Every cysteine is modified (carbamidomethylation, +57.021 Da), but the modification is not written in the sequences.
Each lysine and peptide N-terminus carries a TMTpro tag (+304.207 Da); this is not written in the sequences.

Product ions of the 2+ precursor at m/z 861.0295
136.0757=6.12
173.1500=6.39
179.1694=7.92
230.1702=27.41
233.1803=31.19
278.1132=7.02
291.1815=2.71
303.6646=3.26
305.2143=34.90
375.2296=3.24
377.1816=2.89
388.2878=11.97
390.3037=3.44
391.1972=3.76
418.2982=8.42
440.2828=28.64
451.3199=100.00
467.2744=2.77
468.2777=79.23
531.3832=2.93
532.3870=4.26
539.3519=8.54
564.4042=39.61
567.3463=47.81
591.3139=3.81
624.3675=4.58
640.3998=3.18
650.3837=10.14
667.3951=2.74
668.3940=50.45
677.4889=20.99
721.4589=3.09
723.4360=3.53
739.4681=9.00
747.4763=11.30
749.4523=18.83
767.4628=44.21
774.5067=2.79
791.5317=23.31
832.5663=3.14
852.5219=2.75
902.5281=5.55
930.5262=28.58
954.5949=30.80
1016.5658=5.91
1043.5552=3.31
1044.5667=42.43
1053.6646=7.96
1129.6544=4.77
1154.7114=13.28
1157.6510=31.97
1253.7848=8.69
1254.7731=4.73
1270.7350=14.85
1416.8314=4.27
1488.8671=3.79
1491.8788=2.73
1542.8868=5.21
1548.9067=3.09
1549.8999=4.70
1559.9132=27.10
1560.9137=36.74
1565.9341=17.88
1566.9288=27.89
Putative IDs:
1. YVTVYNLIK | 99%
Cleavages seen: 8 of 8
Organism: Homo sapiens
Neutral mass: 1720.044 Da
Order not fixed by the main ion series: none
Peaks accounted for:
  136.0757 Imm-Y
  278.1132 internal-YN
  305.2143 tag ion
  377.1816 internal-VYN
  391.1972 internal-YNL
  440.2828 a1
  451.3199 y1
  468.2777 b1
  539.3519 a2
  564.4042 y2
  567.3463 b2
  640.3998 a3
  650.3837 b3-H2O
  668.3940 b3
  677.4889 y3
  739.4681 a4
  749.4523 b4-H2O
  767.4628 b4
  774.5067 y4-NH3
  791.5317 y4
  852.5219 parent-NH3++
  902.5281 a5
  930.5262 b5
  954.5949 y5
  1044.5667 b6
  1053.6646 y6
  1129.6544 a7
  1154.7114 y7
  1157.6510 b7
  1253.7848 y8
  1270.7350 b8

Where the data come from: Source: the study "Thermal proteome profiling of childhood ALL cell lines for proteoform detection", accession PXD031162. The sample under study is from Homo sapiens. Conditions of this sample: material: cells; health: childhood B cell precursor acute lymphoblastic leukemia; extract: soluble protein after heat treatment; fraction: 56. The sample was digested using trypsin. Note that the data were acquired on Q Exactive HF with HCD fragmentation.